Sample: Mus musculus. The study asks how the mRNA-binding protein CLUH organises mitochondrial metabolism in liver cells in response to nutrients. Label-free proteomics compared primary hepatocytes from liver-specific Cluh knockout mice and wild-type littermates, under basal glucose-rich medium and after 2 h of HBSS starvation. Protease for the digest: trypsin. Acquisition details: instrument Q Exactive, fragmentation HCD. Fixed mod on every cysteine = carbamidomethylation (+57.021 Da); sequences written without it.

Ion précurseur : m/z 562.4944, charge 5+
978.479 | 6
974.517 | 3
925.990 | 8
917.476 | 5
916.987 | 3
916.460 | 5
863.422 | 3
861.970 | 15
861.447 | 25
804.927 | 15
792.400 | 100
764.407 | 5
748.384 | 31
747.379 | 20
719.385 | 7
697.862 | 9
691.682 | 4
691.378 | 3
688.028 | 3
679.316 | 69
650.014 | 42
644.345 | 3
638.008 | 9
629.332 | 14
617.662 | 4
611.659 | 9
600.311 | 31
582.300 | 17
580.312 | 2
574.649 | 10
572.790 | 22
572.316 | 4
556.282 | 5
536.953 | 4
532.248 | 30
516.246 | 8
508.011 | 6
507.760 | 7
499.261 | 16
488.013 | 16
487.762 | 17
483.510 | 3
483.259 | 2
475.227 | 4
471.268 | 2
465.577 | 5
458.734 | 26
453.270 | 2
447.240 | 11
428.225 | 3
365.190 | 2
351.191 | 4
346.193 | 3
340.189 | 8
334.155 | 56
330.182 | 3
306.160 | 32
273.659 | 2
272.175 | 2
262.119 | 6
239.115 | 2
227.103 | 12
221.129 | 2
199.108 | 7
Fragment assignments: 273.659 y4++, 916.460 y8, 458.734 y8++, 306.160 y8+++, 516.246 y9++ +D, 572.790 y10++ +L, 629.332 y11++ +I, 697.862 y12++ +H, 465.577 y12+++, 748.384 y13++ +T, 804.927 y14++ +I, 536.953 y14+++, 574.649 y15+++ +L, 925.990 y16++ +E, 617.662 y16+++, 974.517 y17++ +P, 650.014 y17+++, 688.028 y18+++ +N, 428.225 b4, 499.261 b5 +A, 600.311 b6 +T, 747.379 b7 +F, 916.987 y16-H2O++, 917.476 y16-NH3++, 582.300 b6-H2O, 365.190 b7-H2O++, 471.268 a5, 572.316 a6, 719.385 a7, 199.108 PE-CO internal, 227.103 PE internal, 239.115 TH internal, 262.119 FN internal, 340.189 PEL internal, 453.270 PELI internal, 691.378 PELITH internal
Rank 1: ERAAATFNPELITHILDGSPENTRR
Match confidence: 0.99
Alternatives: -
PTMs: none
Chemical formula: C120H194N38O40
Monoisotopic mass: 2807.4315 Da
Mass error: +1.5 ppm
Matched intensity: 48%
Bonds covered: 15 of 24
Residues the ladder does not order: E1-A4, G18-E21, N22-R25
Probable second peptide in the scan: FWLFGGNER [z=2] - 334.155 b2, 447.240 b3, 475.227 y4, 532.248 y5, 679.316 y6, 792.400 y7, 978.479 y8